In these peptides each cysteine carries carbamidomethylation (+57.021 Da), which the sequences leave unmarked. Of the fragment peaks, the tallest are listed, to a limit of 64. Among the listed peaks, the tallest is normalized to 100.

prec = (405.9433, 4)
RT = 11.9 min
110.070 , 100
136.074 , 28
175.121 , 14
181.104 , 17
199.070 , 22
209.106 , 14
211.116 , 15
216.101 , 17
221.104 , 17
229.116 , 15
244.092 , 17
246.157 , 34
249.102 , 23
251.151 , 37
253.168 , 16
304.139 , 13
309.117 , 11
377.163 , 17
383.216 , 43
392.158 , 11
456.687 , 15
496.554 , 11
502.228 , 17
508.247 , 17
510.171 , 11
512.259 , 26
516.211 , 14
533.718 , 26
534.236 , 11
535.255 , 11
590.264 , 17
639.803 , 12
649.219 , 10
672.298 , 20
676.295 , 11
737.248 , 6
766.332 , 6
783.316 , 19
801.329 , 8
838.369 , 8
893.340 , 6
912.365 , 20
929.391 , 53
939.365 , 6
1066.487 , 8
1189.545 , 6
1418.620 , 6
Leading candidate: VNEVLHQECEHAR (99%)
Modifications: only the fixed ones | Theoretical neutral mass: 1619.7474 Da | Mass error: -2.1 ppm | Residues whose order the peaks leave open: V1-E3
Assigned peaks: 110.070 = immonium H; 175.121 = y1; 209.106 = HA internal; 216.101 = NE-CO internal; 229.116 = EV internal; 244.092 = NE internal; 246.157 = y2; 251.151 = LH internal; 383.216 = y3; 392.158 = y6-H2O 2+; 456.687 = y7-NH3 2+; 508.247 = LHQE internal; 512.259 = y4; 533.718 = y8 2+; 590.264 = y9 2+; 639.803 = y10 2+; 672.298 = y5; 783.316 = y6-H2O; 801.329 = y6; 912.365 = y7-NH3; 929.391 = y7

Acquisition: Digestion was done with trypsin. The instrument was TripleTOF 5600.